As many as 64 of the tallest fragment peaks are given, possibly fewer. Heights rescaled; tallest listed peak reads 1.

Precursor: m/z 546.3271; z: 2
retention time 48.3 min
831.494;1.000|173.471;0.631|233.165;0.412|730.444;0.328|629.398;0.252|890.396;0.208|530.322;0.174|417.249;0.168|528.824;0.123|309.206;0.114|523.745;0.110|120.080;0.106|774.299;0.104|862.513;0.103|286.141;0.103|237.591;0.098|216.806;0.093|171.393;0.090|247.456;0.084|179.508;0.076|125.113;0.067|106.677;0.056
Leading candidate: FLTTVLLER
Confidence in the match: 99%
Lower-ranked matches: none
Chemical formula: C51H86N12O14; Calculated monoisotopic mass: 1090.6386 Da; Precursor error: +0.9 ppm; Cleavages seen: 5 of 8; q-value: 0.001; Source protein: Bystin family U3 and U14 snoRNA associated protein (enp1, B6JWX2); Protein positions: 270-278; Order not fixed by the main ion series: F1-L2, L7-R9
Interpreted peaks: 120.08 immonium F | 233.17 a2+ | 417.25 y3+ | 530.32 y4+ | 629.40 y5+ | 730.44 y6+ | 831.49 y7+

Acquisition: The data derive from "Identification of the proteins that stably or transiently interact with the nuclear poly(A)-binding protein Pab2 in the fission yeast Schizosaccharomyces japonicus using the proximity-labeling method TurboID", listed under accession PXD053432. Sample organism: Schizosaccharomyces japonicus. Sample details: material: vegetative cells; genotype: parental strain (untagged); treatment: no bait (parental control); extract: streptavidin enrichment of biotinylated proteins. Enzyme used for proteolysis: trypsin. Fragmentation was carried out by HCD, with Orbitrap Fusion as the instrument.